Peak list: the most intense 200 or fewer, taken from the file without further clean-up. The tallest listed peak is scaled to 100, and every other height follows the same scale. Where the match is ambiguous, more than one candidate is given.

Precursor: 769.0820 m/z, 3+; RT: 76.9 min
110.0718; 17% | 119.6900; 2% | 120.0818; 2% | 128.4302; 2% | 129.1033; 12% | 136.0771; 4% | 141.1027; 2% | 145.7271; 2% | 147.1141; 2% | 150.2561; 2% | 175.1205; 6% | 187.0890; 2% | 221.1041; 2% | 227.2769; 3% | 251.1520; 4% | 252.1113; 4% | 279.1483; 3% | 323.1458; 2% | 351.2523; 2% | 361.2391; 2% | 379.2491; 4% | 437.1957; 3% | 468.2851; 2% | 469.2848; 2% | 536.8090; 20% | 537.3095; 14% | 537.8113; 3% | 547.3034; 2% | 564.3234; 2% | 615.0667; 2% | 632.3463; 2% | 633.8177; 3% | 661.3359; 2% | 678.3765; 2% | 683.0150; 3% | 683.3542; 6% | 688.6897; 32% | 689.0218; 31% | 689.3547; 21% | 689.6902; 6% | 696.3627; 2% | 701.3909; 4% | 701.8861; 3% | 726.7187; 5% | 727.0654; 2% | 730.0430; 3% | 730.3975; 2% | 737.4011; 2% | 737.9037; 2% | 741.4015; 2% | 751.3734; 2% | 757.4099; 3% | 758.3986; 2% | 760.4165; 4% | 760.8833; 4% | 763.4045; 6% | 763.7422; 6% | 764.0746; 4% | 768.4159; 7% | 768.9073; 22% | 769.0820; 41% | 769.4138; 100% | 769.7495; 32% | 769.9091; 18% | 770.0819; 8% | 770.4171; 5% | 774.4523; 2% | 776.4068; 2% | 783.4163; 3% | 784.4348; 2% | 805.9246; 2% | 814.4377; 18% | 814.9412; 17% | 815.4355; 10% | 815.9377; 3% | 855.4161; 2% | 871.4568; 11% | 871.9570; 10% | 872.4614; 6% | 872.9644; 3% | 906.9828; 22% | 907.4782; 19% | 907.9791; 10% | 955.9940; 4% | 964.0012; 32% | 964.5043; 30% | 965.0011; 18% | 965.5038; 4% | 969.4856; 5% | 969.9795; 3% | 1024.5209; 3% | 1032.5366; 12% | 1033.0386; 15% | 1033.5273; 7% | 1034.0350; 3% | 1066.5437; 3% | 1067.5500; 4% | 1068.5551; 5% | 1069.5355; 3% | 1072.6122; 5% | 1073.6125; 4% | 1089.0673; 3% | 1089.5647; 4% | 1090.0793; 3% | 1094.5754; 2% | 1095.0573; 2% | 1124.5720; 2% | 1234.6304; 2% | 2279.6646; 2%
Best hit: KIHNANPELTDGQIQAMLRR, 99%
PTMs: none
Calculated monoisotopic mass: 2304.2121 Da
Error: +5.2 ppm
Bonds covered: 10 of 19
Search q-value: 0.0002
Neutral mass: 2304.224 Da
Order not fixed by the main ion series: P7-E8, L9-D11, G12-I14, Q15-R19
Assigned peaks:
H immonium: 110.0718
y1: 175.1205
internal IH: 251.1520
internal HN: 252.1113
internal HNA: 323.1458
a3: 351.2523
b3-H2O: 361.2391
b3: 379.2491
internal HNAN: 437.1957
y9^2: 536.8090
y9^2 13C: 537.3095
y9^2 13C2: 537.8113
b5-NH3: 547.3034
b5: 564.3234
b6-NH3: 661.3359
b6: 678.3765
y18^3: 688.6897
y18^3 13C: 689.0218
y18^3 13C2: 689.3547
y18^3 13C3: 689.6902
y12^2: 701.3909
y12^2 13C: 701.8861
b7-H2O: 757.4099
b7-NH3: 758.3986
prec-NH3^3: 763.4045
prec-NH3^3 13C: 763.7422
prec-NH3^3 13C2: 764.0746
prec^3: 769.0820
prec^3 13C: 769.4138
prec^3 13C2: 769.7495
prec^3 13C3: 770.0819
y6: 774.4523
y14-NH3^2: 805.9246
y14^2: 814.4377
y14^2 13C: 814.9412
y14^2 13C2: 815.4355
y14^2 13C3: 815.9377
y15^2: 871.4568
y15^2 13C: 871.9570
y15^2 13C2: 872.4614
y15^2 13C3: 872.9644
y16^2: 906.9828
y16^2 13C: 907.4782
y16^2 13C2: 907.9791
y17^2: 964.0012
y17^2 13C: 964.5043
y17^2 13C2: 965.0011
y17^2 13C3: 965.5038
y18^2: 1032.5366
y18^2 13C: 1033.0386
y9: 1072.6122
y9 13C: 1073.6125
y19^2: 1089.0673
y19^2 13C: 1089.5647

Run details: The sample comes from Homo sapiens. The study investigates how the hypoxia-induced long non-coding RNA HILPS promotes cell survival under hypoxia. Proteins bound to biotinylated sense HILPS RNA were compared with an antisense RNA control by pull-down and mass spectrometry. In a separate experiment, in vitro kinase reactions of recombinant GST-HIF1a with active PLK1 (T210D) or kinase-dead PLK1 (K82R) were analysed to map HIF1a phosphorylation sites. Proteolytic enzyme: trypsin. MS instrument: Q Exactive | fragmentation: HCD.